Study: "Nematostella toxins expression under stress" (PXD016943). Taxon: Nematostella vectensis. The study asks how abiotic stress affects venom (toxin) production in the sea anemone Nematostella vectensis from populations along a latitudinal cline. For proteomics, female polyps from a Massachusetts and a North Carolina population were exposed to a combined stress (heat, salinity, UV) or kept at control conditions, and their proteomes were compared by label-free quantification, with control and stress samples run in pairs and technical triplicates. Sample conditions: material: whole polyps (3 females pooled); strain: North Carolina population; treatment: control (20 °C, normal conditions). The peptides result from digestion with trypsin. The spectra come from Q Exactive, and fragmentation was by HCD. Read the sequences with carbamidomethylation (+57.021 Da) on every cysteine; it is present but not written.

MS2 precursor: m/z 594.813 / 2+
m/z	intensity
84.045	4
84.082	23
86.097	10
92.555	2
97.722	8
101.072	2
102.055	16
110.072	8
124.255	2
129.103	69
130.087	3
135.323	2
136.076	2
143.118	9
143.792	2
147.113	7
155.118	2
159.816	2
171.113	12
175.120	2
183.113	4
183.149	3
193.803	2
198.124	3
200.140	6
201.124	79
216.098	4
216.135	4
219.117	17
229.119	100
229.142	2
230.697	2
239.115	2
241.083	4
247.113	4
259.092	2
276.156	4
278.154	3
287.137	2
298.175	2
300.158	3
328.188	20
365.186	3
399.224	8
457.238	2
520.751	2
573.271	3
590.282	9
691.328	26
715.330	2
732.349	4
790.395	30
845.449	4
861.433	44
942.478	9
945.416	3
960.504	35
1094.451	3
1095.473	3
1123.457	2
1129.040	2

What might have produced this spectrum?
#1 VEVAVTNAEEK (0.99)

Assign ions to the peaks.
84.045 [imm(E-H2O)]; 84.082 [imm(K-NH3)]; 102.055 [imm(E)]; 129.103 [y1-H2O]; 130.087 [y1-NH3]; 143.118 [int VA-CO]; 147.113 [y1]; 171.113 [int VA]; 201.124 [a2]; 216.098 [int TN]; 229.119 [b2]; 241.083 [int EE-H2O]; 259.092 [int EE]; 276.156 [y2]; 287.137 [int TNA]; 300.158 [int EVA]; 328.188 [b3]; 399.224 [b4]; 590.282 [y5]; 691.328 [y6]; 790.395 [y7]; 861.433 [y8]; 960.504 [y9]

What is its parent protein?
Calponin-homology (CH) domain-containing protein (NEMVEDRAFT_v1g240553, A7RTE6), residues 312 to 322.

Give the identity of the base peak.
For m/z 229.119, the assignment is b2: the first 2 residues (VE), charge 1+.

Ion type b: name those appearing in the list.
b2, b3 and b4.